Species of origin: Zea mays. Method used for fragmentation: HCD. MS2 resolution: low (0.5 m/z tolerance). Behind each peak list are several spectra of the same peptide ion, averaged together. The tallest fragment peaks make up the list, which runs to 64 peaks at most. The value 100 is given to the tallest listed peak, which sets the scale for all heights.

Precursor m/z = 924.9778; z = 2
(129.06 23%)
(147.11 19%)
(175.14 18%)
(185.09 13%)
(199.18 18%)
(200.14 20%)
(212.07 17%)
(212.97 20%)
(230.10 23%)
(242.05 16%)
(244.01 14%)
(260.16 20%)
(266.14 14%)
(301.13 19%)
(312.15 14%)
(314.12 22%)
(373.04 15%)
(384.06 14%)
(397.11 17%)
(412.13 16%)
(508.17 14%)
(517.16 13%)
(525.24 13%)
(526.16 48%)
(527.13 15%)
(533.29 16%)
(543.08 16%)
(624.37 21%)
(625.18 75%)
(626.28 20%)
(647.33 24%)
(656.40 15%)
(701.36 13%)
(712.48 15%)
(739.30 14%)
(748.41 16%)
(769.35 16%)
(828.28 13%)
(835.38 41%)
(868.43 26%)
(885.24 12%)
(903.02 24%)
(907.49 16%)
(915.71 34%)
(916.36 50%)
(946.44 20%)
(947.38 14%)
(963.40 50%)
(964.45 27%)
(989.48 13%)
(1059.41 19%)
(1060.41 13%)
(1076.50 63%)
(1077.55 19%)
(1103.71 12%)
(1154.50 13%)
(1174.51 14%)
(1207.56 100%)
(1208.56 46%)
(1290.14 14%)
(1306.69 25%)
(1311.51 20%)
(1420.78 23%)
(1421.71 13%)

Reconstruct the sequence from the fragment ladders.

From precursor m/z 924.9778 and charge 2+, the neutral mass comes to 1847.941 Da.

y ladder from the C-terminus, baseline water + proton = 19.018:
y1 147.11: +128.09 = K/Q
y2 260.16: +113.05 = L/I
y 533.29: +273.13 = a gap that may be S + W (this step gives no order)
y 647.33: +114.04 = N
y 748.41: +101.08 = T
y 835.38: +86.97 = S
y 963.40: +128.02 = K/Q
y 1076.50: +113.10 = L/I
y 1207.56: +131.06 = M
y 1306.69: +99.13 = V
y 1420.78: +114.09 = N
Subtract the last y ion from the whole peptide (MH+): 428.17 = a gap that this step does not resolve

Take a proton (1.007) as the start and read the b series from the N-terminus:
b2 230.10: +229.09 = a gap that may be D + N, or K/Q + T (this step gives no order)
b3 301.13: +71.03 = A
b5 543.08: +241.95 = a gap that may be E + L/I, or K/Q + N (this step gives no order)

The complement of y 1420.78 lies 128.05 from b 301.13: K/Q

These steps get as far as {229.09}A(K/Q)NVML(K/Q)STN{273.13}L(K/Q), leaving the gaps open. L is written for L/I.

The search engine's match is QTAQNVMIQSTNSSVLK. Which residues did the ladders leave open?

229.09 Da is QT, whose residues add up to 229.106.
273.13 Da is SSV, whose residues add up to 273.132.
Peptide mass: 1847.941 Da (calculated).

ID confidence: 0.99
What each peak is: 147.11 y1 | 260.16 y2 | 533.29 y5 | 647.33 y6 | 748.41 y7 | 835.38 y8 | 963.40 y9 | 1076.50 y10 | 1207.56 y11 | 1306.69 y12 | 1420.78 y13 | 230.10 b2 | 301.13 b3 | 543.08 b5 | 129.06 y1-H2O | 242.05 y2-H2O | 946.44 y9-NH3 | 212.07 b2-H2O | 212.97 b2-NH3 | 412.13 b4-NH3 | 525.24 b5-H2O | 526.16 b5-NH3 | 624.37 b6-H2O | 625.18 b6-NH3 | 868.43 b8-H2O | 1174.51 a11 | 916.36 p-H2O²⁺ | 527.13 b5-NH3 iso1 | 626.28 b6-NH3 iso1 | 947.38 y9-NH3 iso1 | 964.45 y9 iso1 | 1077.55 y10 iso1 | 1208.56 y11 iso1 | 1421.71 y13 iso1